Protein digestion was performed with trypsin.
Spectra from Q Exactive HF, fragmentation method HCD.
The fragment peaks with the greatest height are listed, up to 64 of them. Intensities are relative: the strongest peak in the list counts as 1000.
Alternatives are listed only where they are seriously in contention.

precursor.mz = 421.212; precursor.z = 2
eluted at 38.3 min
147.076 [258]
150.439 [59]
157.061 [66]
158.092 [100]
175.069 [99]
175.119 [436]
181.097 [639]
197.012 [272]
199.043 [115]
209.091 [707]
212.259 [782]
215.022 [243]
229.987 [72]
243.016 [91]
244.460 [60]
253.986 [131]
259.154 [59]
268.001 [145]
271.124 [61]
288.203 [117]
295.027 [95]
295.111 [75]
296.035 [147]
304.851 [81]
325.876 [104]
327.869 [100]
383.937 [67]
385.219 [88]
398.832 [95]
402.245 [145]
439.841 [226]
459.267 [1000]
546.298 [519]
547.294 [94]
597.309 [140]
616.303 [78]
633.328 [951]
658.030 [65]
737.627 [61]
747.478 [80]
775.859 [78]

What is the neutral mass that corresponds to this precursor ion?
840.409 Da [(m/z − 1.00728) × 2].

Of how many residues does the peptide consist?
8 residues in total.

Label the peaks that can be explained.
175.119 y1 +R; 288.203 y2 +L; 402.245 y3 +N; 459.267 y4 +G; 546.298 y5 +S; 633.328 y6 +S; 209.091 b2 +[Gln->pyro-Glu]-QP; 158.092 y1-NH3; 385.219 y3-NH3; 616.303 y6-NH3; 181.097 a2; 147.076 int. SS-CO; 157.061 int. SS-H2O; 175.069 int. SS

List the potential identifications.
[Gln->pyro-Glu]-QPSSGNLR (0.99)

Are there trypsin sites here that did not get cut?
Count: 0.

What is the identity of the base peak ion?
Peak at m/z 459.267, assigned y4: the last 4 residues (GNLR), charge 1+.

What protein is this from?
Uncharacterized protein (CHLRE_06g275250v5, A0A2K3DNL9), residues 565 to 572.

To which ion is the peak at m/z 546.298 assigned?
What appears at m/z 546.298 is y5, namely the last 5 residues (SGNLR), charge 1+.